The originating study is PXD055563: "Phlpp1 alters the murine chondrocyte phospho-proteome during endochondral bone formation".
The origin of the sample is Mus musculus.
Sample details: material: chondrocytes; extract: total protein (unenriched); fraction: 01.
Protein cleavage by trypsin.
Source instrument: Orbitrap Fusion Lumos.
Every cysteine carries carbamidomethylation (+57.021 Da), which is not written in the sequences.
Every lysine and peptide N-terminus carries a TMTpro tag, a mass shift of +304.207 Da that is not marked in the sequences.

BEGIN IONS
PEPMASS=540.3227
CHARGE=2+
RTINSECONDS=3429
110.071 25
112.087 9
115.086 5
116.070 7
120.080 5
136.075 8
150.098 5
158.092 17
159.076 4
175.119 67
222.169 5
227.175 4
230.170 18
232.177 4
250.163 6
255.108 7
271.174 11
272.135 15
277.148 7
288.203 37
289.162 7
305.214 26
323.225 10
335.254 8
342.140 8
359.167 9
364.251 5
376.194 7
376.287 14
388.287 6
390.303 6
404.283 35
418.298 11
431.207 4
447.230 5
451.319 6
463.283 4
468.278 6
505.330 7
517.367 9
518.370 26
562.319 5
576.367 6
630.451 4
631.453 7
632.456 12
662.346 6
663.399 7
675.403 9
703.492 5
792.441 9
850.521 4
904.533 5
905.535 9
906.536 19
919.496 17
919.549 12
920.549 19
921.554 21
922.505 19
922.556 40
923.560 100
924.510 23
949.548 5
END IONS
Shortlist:
  LSASELR (0.85)
  ISASELR (0.15)
Mass alone cannot separate the I and L versions.
PTMs: only the fixed ones
Elemental formula: C40[13C]7H83N11[15N]2O15
Calculated monoisotopic mass: 1078.6307 Da
Precursor error: +0.1 ppm
Fragment assignments (top candidate): y1 175.119, y2 288.203, whole tag 305.214, y1-NH3 158.092, y2-NH3 271.174, b1 418.298, b5 792.441, imm(R-NH3) 112.087, b4 663.399, b2 505.330, a1 390.303, y6 662.346, b3 576.367